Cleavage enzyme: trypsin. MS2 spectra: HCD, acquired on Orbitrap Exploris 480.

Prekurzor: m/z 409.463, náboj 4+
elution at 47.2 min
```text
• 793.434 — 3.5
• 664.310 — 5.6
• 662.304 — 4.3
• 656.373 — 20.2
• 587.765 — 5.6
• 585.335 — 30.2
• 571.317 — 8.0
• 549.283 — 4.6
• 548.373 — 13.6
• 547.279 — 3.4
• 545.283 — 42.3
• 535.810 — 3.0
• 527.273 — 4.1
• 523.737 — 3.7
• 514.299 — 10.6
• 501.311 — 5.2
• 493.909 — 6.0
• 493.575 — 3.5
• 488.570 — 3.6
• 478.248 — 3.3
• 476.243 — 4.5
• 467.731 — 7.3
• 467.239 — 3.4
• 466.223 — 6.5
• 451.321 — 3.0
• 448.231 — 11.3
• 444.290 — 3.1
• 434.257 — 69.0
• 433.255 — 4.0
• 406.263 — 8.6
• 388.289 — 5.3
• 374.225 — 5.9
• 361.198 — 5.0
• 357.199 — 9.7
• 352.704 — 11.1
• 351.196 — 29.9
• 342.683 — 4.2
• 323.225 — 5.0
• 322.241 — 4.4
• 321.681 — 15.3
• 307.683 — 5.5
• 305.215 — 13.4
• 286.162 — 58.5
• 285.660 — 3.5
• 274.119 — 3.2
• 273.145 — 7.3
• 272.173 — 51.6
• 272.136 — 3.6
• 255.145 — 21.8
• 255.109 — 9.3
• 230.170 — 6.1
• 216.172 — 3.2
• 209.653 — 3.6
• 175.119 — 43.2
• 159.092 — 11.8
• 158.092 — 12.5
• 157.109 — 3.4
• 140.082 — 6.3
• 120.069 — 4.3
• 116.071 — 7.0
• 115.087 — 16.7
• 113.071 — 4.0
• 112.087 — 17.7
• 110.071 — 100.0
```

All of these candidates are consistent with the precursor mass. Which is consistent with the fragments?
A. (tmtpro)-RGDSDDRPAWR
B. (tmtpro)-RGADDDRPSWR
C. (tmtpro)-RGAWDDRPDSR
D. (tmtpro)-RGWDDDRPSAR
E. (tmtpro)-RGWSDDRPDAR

Best fit: B
Match counts for b and y ions: 3 for A, 11 for B, 3 for C, 4 for D and 3 for E.

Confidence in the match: firm
Annotation:
| m/z | ion |
|---|---|
| 112.087 | imm R-NH3 |
| 157.109 | y1-H2O |
| 158.092 | y1-NH3 |
| 159.092 | imm W |
| 175.119 | y1 |
| 273.145 | y4 2+ |
| 305.215 | intact tag |
| 342.683 | y5-NH3 2+ |
| 351.196 | y5 2+ |
| 352.704 | b4 2+ |
| 361.198 | y2 |
| 448.231 | y3 |
| 466.223 | y7 2+ |
| 467.731 | b6 2+ |
| 501.311 | b2-NH3 |
| 523.737 | y8 2+ |
| 527.273 | y4-H2O |
| 545.283 | y4 |
| 587.765 | y10 2+ |
Likely also present: (tmtpro)-EHAALEPR, 3+, precursor 409.57. Ions: y2 272.173, y4 514.299, b2 571.317, y5 585.335, y6 656.373, y7 793.434